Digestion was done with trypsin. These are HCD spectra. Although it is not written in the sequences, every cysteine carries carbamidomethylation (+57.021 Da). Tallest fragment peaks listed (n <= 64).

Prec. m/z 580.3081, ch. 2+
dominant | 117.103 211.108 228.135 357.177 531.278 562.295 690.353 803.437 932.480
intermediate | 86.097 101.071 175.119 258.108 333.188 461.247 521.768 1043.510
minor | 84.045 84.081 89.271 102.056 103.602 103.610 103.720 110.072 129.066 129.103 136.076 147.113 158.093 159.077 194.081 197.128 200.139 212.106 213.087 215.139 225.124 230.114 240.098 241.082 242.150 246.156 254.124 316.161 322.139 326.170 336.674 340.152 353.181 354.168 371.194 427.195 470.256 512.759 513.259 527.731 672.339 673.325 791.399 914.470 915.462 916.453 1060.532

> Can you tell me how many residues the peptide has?
It contains 10 residues.

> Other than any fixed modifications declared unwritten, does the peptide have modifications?
None to report.

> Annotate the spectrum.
[(175.119, "y1"), (246.156, "y2"), (333.188, "y3"), (461.247, "y4"), (562.295, "y5"), (690.353, "y6"), (803.437, "y7"), (932.480, "y8"), (1060.532, "y9"), (228.135, "b2"), (357.177, "b3"), (470.256, "b4"), (158.093, "y1-NH3"), (316.161, "y3-NH3"), (672.339, "y6-H2O"), (673.325, "y6-NH3"), (336.674, "y6-H2O 2+"), (915.462, "y8-NH3"), (1043.510, "y9-NH3"), (521.768, "y9-H2O 2+"), (211.108, "b2-NH3"), (340.152, "b3-NH3"), (200.139, "a2"), (159.077, "internal-SA"), (230.114, "internal-QT"), (240.098, "internal-QE-H2O"), (242.150, "internal-IQ"), (258.108, "internal-QE"), (353.181, "internal-QEI-H2O"), (371.194, "internal-QEI"), (84.045, "imm. E-H2O"), (86.097, "imm. L/I"), (101.071, "imm. Q"), (102.056, "imm. E")]

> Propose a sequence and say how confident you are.
VQEIQTQSAR
Assignment confidence: 0.99

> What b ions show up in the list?
b2, b3 and b4.

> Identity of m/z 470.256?
m/z: 470.256 | Ion: b4 | Description: the first 4 residues (VQEI), charge 1+